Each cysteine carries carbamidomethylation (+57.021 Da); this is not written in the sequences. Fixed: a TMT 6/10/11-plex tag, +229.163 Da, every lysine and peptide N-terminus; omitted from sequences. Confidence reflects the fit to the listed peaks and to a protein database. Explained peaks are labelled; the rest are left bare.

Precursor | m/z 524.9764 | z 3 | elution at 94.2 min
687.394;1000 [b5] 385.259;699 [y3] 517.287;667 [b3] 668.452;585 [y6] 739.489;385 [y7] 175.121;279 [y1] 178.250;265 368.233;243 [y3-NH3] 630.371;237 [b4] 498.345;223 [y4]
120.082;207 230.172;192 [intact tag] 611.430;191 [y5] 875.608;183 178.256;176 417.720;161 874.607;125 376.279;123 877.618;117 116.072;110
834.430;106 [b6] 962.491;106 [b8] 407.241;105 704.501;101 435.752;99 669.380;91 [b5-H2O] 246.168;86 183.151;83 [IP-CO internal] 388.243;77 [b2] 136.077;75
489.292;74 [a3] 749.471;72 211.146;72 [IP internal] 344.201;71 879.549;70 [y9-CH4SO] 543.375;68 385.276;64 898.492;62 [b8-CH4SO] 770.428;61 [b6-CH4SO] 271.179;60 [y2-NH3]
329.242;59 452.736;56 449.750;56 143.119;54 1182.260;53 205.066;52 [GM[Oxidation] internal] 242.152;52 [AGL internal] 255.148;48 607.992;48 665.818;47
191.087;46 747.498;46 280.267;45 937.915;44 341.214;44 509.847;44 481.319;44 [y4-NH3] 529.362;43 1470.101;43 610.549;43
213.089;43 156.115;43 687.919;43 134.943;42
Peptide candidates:
* GTELGM[Oxidation]AGLIPLR: very strong
PTMs: oxidation on M6 | Formula: C66[13C]4H122N17[15N]O20S | Calculated mass: 1571.8908 Da | Error: +10.5 ppm | Cleavages seen: 10 of 12 | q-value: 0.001 | Source protein: Ribosomal RNA small subunit methyltransferase E (Dhaf_4296, B8FUN1) | Protein's organism: Desulfitobacterium hafniense | Precursor neutral mass: 1571.907 Da | Order taken from the database: G1-T2, P11-L12

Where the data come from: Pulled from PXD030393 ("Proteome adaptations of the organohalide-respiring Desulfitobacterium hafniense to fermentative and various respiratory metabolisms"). This sample is of Desulfitobacterium hafniense DCB-2 origin. The sample: strain: DCB-2; material: cells; extract: OFF-Gel peptide fraction; fraction: 08. Enzyme: trypsin. Spectra from Orbitrap Fusion Lumos, fragmentation method HCD.